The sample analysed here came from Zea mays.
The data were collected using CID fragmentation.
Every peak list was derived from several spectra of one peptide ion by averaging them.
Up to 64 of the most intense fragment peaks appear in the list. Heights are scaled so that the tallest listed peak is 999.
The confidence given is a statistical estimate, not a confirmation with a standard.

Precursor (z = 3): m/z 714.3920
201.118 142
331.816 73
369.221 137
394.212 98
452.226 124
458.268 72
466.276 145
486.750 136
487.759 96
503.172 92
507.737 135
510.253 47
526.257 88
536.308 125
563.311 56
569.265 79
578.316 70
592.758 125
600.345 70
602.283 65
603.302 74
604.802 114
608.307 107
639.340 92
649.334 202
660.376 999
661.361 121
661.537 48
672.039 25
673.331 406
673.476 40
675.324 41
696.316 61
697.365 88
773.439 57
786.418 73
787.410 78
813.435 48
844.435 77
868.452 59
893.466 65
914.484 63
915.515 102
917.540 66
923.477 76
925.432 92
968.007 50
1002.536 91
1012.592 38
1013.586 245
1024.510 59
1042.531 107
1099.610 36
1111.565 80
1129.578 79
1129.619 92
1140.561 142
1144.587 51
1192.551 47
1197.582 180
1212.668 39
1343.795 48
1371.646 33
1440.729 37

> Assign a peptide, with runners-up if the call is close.
HAPPAQALGAGASPAALPPPPPR
Confidence: secure, 99%
Lower-ranked matches: none in contention

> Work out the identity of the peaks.
369.221	y3
458.268	y9(2+)
466.276	y4
563.311	y5
578.316	internal PPAQAL
602.283	b6
604.802	b14-18(2+)
649.334	b15(2+)
660.376	y6
673.331	b7
773.439	y7
786.418	b8
914.484	b10
915.515	y9
1002.536	y22(2+)
1012.592	y10
1024.510	b12-18
1042.531	b12
1099.610	y11
1111.565	b13-18
1129.578	b13

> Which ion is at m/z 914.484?
Ion: b10. m/z: 914.484. Corresponds to the first 10 residues (HAPPAQALGA), charge 1+.

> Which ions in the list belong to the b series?
b6, b7, b8, b10, b12, b13 and b15.

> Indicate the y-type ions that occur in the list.
y3, y4, y5, y6, y7, y9, y10, y11 and y22.

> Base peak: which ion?
The peak at m/z 660.376 is assigned to y6, which represents the last 6 residues (PPPPPR), charge 1+.